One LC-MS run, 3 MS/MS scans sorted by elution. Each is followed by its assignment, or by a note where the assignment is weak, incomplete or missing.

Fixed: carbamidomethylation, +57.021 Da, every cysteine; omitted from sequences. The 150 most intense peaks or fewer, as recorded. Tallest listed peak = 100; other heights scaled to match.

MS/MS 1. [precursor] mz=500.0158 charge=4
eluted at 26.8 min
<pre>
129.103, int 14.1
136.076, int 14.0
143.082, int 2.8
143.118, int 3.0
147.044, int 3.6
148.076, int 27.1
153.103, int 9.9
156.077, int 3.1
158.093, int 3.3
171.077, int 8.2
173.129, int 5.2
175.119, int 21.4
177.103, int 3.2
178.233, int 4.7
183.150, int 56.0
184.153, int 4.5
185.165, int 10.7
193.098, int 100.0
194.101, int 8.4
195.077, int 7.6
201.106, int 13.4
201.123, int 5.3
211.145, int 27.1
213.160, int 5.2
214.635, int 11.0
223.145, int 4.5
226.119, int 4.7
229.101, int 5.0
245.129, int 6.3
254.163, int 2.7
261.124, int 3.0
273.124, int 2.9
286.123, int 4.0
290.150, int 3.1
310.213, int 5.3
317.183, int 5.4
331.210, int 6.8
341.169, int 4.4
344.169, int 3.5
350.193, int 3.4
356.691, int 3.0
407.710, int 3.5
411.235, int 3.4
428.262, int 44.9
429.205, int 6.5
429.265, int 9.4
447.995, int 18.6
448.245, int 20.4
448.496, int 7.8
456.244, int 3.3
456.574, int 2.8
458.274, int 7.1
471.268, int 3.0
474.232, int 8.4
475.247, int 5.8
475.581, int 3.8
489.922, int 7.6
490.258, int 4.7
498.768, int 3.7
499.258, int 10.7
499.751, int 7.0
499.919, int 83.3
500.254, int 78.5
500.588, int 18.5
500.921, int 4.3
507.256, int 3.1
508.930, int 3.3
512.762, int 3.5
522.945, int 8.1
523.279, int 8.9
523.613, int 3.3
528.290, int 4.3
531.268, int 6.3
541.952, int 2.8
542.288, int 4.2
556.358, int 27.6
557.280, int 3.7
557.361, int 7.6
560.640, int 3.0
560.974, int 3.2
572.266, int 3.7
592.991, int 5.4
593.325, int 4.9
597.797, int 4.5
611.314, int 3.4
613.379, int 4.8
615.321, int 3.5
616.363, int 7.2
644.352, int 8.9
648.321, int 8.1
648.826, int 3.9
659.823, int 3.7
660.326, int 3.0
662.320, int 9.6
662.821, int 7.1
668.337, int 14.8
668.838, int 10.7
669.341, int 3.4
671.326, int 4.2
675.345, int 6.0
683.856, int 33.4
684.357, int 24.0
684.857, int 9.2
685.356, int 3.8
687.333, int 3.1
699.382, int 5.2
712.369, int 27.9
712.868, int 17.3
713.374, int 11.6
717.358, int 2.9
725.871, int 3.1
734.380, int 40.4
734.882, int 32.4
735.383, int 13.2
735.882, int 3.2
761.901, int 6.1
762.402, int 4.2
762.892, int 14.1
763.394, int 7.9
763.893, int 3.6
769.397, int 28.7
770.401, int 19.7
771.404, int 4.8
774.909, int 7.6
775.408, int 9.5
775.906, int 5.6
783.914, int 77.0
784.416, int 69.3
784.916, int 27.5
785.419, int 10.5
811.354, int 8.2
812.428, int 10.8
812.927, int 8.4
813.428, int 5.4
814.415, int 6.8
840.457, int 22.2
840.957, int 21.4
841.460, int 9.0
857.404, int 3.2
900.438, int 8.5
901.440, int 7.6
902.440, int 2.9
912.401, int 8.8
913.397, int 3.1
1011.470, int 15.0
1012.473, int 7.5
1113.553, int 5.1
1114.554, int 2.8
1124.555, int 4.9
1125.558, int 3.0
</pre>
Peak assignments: no ion series assigned
ID: not identified
Neutral mass: 1996.034 Da

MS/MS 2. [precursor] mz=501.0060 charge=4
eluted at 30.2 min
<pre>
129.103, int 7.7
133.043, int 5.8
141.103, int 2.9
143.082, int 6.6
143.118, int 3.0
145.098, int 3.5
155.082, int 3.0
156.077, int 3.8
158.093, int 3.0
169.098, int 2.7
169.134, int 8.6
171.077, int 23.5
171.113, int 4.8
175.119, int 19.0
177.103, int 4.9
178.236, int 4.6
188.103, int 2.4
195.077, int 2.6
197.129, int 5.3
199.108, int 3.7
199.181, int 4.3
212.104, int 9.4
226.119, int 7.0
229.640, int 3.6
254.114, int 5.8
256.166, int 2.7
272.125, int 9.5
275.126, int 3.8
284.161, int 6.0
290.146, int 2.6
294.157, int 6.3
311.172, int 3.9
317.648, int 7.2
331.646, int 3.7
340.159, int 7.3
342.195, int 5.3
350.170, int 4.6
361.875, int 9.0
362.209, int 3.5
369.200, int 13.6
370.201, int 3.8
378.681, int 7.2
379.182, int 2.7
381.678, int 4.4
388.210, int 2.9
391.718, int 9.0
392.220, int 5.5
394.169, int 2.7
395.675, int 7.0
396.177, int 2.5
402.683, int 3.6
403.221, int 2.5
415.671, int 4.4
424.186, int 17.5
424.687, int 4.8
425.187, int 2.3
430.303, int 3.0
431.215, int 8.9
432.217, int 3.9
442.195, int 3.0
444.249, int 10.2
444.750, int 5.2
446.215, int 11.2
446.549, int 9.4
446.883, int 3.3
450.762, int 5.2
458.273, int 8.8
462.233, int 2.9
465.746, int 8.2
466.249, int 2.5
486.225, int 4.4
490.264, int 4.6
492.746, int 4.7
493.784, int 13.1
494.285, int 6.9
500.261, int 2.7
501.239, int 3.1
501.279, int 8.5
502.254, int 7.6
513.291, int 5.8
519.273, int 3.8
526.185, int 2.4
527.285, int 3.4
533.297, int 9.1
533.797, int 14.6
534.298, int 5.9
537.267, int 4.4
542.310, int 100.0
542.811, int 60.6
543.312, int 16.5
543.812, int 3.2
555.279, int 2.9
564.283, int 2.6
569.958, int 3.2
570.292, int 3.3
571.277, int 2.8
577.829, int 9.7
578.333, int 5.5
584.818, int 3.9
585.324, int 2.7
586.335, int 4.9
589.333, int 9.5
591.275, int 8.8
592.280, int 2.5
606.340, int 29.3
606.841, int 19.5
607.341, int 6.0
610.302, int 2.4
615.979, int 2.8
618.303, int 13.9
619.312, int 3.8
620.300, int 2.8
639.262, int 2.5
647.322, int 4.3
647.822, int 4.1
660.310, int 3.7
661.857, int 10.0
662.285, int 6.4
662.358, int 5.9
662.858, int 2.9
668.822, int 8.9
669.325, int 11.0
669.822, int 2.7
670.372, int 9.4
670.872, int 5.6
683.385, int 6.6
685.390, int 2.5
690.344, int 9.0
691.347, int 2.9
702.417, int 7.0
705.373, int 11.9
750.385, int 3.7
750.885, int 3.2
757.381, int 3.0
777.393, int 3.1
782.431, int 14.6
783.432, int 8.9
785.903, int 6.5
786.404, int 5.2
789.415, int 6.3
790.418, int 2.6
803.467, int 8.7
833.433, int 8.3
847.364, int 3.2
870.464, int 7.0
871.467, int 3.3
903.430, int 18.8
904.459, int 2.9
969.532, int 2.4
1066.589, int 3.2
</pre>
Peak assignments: 175.119 y1 +R, 618.303 y5, 444.249 y7^2 +LR, 493.784 y8^2 +V, 542.310 y9^2 +P, 361.875 y9^3, 577.829 y10^2 +A, 606.340 y11^2 +G, 670.372 y12^2 +Q, 750.385 y13^2 +C, 785.903 y14^2 +A, 569.958 y15^3 +H, 294.157 b2 +[Carbamyl]-LH, 431.215 b3 +H, 662.285 b5 +AC, 331.646 b5^2, 395.675 b6^2 +Q, 847.364 b7 +G, 424.186 b7^2, 158.093 y1-17, 757.381 y6-17, 870.464 y7-17, 969.532 y8-17, 1066.589 y9-17, 533.797 y9-17^2, 661.857 y12-17^2, 777.393 y14-17^2, 415.671 b7-17^2, 129.103 a1, 403.221 a3, 141.103 internal AP-28, 169.098 internal AP, 169.134 internal PV-28, 197.129 internal PV, 226.119 internal GAP, 275.126 internal HH, 284.161 internal PSV, 133.043 imm(C(cam)), 362.209 y9^3+i, 396.177 b6^2+i, 424.687 b7^2+i, 425.187 b7^2+2i, 432.217 b3+i, 444.750 y7^2+i, 494.285 y8^2+i, 534.298 y9-17^2+i, 542.811 y9^2+i, 543.312 y9^2+2i, 543.812 y9^2+3i, 570.292 y15^3+i, 578.333 y10^2+i, 606.841 y11^2+i, 607.341 y11^2+2i, 619.312 y5+i, 662.358 y12-17^2+i, 662.858 y12-17^2+2i, 670.872 y12^2+i, 750.885 y13^2+i, 786.404 y14^2+i, 871.467 y7-17+i
ID: [Carbamyl]-LHHACQGAPVLRPSVCR
Confidence in the match: 0.85
Alternatives: none
Neutral mass: 1999.995 Da

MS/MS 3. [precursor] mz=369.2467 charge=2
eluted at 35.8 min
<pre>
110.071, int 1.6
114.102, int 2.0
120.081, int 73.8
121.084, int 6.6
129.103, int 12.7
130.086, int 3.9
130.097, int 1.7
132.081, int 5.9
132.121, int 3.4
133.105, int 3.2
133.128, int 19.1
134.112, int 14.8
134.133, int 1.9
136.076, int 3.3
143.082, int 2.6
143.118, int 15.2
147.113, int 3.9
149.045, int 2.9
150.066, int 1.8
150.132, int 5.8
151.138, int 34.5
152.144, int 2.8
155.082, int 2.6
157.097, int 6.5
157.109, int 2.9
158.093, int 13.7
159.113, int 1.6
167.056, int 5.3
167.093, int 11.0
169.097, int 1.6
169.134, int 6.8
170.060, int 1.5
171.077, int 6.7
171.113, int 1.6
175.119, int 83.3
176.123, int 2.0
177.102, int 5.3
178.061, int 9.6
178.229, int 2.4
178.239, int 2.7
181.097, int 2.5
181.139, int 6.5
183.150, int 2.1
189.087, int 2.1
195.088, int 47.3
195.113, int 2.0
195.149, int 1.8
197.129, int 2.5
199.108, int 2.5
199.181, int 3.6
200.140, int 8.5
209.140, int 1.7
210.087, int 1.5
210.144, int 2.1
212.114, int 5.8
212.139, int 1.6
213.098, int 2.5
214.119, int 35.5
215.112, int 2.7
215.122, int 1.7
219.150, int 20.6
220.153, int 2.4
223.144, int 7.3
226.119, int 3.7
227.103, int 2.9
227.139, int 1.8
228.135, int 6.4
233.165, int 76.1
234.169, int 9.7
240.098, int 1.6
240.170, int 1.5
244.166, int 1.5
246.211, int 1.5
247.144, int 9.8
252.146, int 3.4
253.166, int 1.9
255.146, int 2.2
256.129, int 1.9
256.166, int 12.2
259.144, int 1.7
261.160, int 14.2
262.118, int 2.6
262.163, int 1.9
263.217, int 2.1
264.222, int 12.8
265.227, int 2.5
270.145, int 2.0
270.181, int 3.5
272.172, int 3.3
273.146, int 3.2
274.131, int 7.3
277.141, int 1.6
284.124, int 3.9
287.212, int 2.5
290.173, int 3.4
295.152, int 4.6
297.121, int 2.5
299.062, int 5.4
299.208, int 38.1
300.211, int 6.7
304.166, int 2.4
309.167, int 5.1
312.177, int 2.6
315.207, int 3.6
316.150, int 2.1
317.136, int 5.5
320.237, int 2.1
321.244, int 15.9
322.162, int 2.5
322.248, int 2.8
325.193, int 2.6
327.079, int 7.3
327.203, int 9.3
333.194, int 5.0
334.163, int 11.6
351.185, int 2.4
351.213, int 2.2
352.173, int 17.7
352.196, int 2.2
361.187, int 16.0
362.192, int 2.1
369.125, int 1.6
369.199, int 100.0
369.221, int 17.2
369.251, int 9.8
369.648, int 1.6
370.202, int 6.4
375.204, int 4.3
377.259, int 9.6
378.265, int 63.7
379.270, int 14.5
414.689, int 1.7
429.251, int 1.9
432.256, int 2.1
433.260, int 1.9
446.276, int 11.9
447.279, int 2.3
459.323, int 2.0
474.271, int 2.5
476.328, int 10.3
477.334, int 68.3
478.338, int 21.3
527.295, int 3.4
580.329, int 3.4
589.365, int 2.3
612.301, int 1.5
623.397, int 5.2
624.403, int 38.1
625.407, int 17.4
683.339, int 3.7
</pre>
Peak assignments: 151.138 y1 +K[Label:2H(4)], 264.222 y2 +I, 321.244 y3 +G, 378.265 y4 +G, 477.334 y5 +V, 624.403 y6 +F, 261.160 b2 +IF, 474.271 b5 +VGG, 133.128 y1-18, 134.112 y1-17, 246.211 y2-18, 233.165 a2, 446.276 a5, 214.119 internal VGG, 228.135 internal GGI, 304.166 internal FVG, 327.203 internal VGGI, 361.187 internal FVGG, 120.081 imm(F), 121.084 imm(F)+i, 152.144 y1+i, 215.122 internal VGG+i, 234.169 a2+i, 262.163 b2+i, 265.227 y2+i, 322.248 y3+i, 362.192 internal FVGG+i, 379.270 y4+i, 447.279 a5+i, 478.338 y5+i, 625.407 y6+i
ID: IFVGGIK[Label:2H(4)]
Confidence in the match: 0.98
Alternatives: none
Neutral mass: 736.479 Da

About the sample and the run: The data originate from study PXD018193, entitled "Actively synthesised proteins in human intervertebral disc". The specimen is from Homo sapiens. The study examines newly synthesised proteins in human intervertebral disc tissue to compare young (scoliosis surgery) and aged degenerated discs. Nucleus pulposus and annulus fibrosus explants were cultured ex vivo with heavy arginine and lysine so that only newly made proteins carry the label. The sample was digested using trypsin. How were the spectra acquired? On Orbitrap Fusion Lumos, using HCD.